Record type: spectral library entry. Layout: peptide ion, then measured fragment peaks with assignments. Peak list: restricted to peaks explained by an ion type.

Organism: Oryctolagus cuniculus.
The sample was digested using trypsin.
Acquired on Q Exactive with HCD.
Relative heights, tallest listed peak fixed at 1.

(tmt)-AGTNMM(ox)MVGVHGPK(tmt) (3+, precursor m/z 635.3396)
104.053 0.35 [imm(M)],
110.072 1.00 [imm(H)],
195.087 0.14 [int. HG],
230.170 0.26 [whole tag],
294.156 0.05 [int. GVH],
334.208 0.33 [y4 2+],
358.225 0.05 [b2],
376.276 0.15 [y1],
412.253 0.07 [y6 2+],
459.276 0.04 [b3],
473.328 0.36 [y2],
530.349 0.78 [y3],
573.320 0.26 [b4],
667.407 0.24 [y4],
704.359 0.22 [b5],
787.396 0.15 [b6-CH4SO],
823.495 0.09 [y6],
851.393 0.11 [b6],
918.433 0.09 [b7-CH4SO],
1074.526 0.10 [b9-CH4SO],
1138.529 0.05 [b9],
1173.588 0.05 [b10-CH4SO]
Confidence: 98%

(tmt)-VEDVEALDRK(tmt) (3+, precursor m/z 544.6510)
102.055 0.27 [imm(E)],
229.118 0.06 [int. VE],
230.170 1.00 [whole tag],
266.691 0.33 [y2 2+],
301.244 0.11 [a1],
329.237 0.09 [b1],
376.275 0.17 [y1],
416.265 0.31 [y5 2+],
458.282 0.08 [b2],
515.347 0.07 [y2-NH3],
530.322 0.25 [y7 2+],
532.372 0.05 [y2],
573.307 0.60 [b3],
587.832 0.07 [y8 2+],
630.376 0.17 [y3-NH3],
644.382 0.05 [a4],
652.355 0.18 [y9 2+],
672.374 0.25 [b4],
743.460 0.07 [y4-NH3],
773.424 0.05 [a5],
801.417 0.30 [b5],
814.499 0.07 [y5-NH3],
872.452 0.14 [b6],
1286.674 0.06 [y9-NH3]
Confidence: 99%